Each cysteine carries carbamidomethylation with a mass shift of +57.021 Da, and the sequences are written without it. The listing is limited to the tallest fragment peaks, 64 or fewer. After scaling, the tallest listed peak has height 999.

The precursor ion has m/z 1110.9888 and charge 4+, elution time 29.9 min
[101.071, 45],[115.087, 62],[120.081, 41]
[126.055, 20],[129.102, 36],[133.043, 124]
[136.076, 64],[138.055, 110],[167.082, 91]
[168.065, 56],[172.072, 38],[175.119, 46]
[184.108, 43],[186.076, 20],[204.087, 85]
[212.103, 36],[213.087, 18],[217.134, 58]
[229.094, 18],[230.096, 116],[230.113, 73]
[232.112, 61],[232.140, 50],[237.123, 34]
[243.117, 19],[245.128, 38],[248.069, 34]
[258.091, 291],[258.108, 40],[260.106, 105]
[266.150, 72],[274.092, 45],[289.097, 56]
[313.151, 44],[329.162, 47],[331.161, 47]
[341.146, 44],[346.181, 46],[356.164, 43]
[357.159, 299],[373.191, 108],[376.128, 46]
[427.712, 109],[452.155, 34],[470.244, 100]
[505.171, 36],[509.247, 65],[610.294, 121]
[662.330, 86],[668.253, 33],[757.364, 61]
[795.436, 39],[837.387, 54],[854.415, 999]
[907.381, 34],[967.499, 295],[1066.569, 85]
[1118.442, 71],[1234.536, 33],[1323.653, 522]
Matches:
  QMLCTCLGNGVSCQETAVTQTYGGNSNGEPCVLPFTYNGR [probable, 90%]
Modifications: only the fixed ones
Theoretical neutral mass: 4439.9338 Da
Cleavages seen: 14 of 39
Taxon: Equus caballus
Measured neutral mass: 4439.926 Da
Order taken from the database: Q1-M2, C4-L7, G8-V11, S12-E29, P30-C31
Peak identities: {"175.119": "y1", "232.140": "y2", "346.181": "y3", "509.247": "y4", "610.294": "y5", "757.364": "y6", "854.415": "y7", "427.712": "y7²⁺", "967.499": "y8", "1066.569": "y9", "1323.653": "y11", "662.330": "y11²⁺", "260.106": "b2", "373.191": "b3", "907.381": "b7", "1234.536": "b11", "837.387": "y7-NH3", "356.164": "b3-NH3", "1118.442": "b10-NH3", "101.071": "a1", "232.112": "a2", "172.072": "int. GN", "212.103": "int. TQ-H2O", "217.134": "int. PF-CO", "229.094": "int. GNG", "230.096": "int. PC-CO", "230.113": "int. TQ", "245.128": "int. PF", "248.069": "int. SC", "258.091": "int. PC", "258.108": "int. QE", "289.097": "int. CQ", "313.151": "int. TQT-H2O", "331.161": "int. TQT", "357.159": "int. PCV", "376.128": "int. SCQ", "470.244": "int. PCVL", "505.171": "int. SCQE", "120.081": "immonium F", "133.043": "immonium C(cam)", "136.076": "immonium Y"}

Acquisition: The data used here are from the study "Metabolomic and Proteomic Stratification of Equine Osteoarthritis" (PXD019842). The material is from Equus caballus. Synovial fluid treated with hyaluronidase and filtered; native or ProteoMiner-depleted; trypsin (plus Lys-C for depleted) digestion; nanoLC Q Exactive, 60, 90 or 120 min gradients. Experimental condition: material: synovial fluid; extract: ProteoMiner depleted. Cleaved with trypsin. Analysis was carried out on Q Exactive.